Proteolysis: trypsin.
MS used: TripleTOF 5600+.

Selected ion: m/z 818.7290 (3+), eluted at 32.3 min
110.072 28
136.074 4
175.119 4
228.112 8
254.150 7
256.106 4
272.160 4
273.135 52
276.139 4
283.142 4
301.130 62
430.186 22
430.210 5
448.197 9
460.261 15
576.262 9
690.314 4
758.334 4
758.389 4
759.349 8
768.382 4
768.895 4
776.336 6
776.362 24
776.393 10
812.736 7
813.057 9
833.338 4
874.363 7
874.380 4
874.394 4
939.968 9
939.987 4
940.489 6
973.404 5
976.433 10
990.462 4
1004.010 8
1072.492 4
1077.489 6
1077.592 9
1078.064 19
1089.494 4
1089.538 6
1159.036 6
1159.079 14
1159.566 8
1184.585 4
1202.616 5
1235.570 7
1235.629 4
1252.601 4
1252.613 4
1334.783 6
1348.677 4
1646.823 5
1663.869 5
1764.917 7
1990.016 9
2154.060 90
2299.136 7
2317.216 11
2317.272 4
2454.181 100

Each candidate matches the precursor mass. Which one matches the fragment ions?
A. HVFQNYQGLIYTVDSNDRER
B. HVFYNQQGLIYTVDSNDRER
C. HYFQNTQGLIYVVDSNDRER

Best fit: C

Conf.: very high, 99%
Annotation: 110.07 -> immonium H | 136.07 -> immonium Y | 175.12 -> y(1) | 273.14 -> a(2) | 301.13 -> b(2) | 430.19 -> b(3)-H2O | 448.20 -> b(3) | 460.26 -> y(3) | 576.26 -> b(4) | 759.35 -> y(6)-NH3 | 768.38 -> y(13)^2+ | 776.36 -> y(6) | 812.74 -> precursor-H2O^3+ | 813.06 -> precursor-NH3^3+ | 874.36 -> y(7)-NH3 | 939.97 -> y(16)^2+ | 976.43 -> b(8) | 990.46 -> y(8) | 1004.01 -> y(17)^2+ | 1072.49 -> b(9)-NH3 | 1089.49 -> b(9) | 1089.54 -> y(9) | 1159.08 -> y(19)^2+ | 1184.59 -> b(10)-H2O | 1202.62 -> b(10) | 1235.57 -> y(10)-NH3 | 1252.60 -> y(10) | 1646.82 -> y(14)-NH3 | 1663.87 -> y(14) | 1764.92 -> y(15) | 2154.06 -> y(18) | 2299.14 -> y(19)-H2O | 2454.18 -> precursor